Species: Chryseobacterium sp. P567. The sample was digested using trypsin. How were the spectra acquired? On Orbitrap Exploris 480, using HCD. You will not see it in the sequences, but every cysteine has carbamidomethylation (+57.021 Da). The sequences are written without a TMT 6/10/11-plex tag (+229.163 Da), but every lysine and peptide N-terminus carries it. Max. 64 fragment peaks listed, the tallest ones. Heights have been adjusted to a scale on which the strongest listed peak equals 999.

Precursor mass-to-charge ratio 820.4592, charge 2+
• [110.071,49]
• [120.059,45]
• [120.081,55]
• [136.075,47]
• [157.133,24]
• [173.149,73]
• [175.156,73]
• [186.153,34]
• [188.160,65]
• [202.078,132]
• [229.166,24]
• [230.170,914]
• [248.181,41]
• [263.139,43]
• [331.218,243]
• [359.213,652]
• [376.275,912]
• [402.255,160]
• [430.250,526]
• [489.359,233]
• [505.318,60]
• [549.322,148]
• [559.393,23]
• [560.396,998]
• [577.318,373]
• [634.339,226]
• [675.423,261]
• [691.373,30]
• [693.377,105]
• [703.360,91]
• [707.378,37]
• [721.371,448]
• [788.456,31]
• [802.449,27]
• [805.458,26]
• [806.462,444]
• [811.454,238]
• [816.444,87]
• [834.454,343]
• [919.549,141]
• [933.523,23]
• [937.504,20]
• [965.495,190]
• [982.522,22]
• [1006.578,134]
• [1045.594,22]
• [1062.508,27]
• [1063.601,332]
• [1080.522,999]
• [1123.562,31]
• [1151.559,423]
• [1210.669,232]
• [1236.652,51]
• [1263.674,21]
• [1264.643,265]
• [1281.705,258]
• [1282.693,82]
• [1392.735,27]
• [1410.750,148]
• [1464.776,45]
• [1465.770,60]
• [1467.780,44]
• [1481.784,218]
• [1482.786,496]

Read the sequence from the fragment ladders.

Precursor m/z = 820.4592, charge = 2+, neutral mass = 1638.904 Da.

For the y series, read from the C-terminus and start from water plus a proton (19.018):
y1 376.275: +357.257 = K(+229.16)
y2 489.359: +113.084 = L/I
y3 560.396: +71.037 = A
y4 675.423: +115.027 = D
y5 806.462: +131.039 = M
y6 919.549: +113.087 = L/I
y7 1006.578: +87.029 = S
y8 1063.601: +57.023 = G
y9 1210.669: +147.068 = F
y10 1281.705: +71.036 = A
Subtract the last y ion from the whole peptide (MH+): 358.21 = E with the terminal +229.16

b ions in order from the N-terminus, measured from a proton (1.007):
b1 359.213: +358.206 = E with the terminal +229.16
b2 430.250: +71.037 = A
b3 577.318: +147.068 = F
b4 634.339: +57.021 = G
b5 721.371: +87.032 = S
b6 834.454: +113.083 = L/I
b7 965.495: +131.041 = M
b8 1080.522: +115.027 = D
b9 1151.559: +71.037 = A
b10 1264.643: +113.084 = L/I
Going from the last b ion to the whole peptide (MH+ minus water): 357.26 = K(+229.16)

Result: EAFGSIMDAIK, 1638.906 Da (calculated). Note that the steps do not separate L from I.

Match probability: 0.99
Peak annotations: 376.275 y1; 489.359 y2; 560.396 y3; 675.423 y4; 806.462 y5; 919.549 y6; 1006.578 y7; 1063.601 y8; 1210.669 y9; 1281.705 y10; 359.213 b1; 430.250 b2; 577.318 b3; 634.339 b4; 721.371 b5; 834.454 b6; 965.495 b7; 1080.522 b8; 1151.559 b9; 1264.643 b10; 788.456 y5-H2O; 1045.594 y8-H2O; 703.360 b5-H2O; 816.444 b6-H2O; 1062.508 b8-H2O; 331.218 a1; 402.255 a2; 549.322 a3; 693.377 a5; 937.504 a7; 1123.562 a9; 1236.652 a10; 811.454 parent-H2O++; 120.081 F immonium; 230.170 whole tag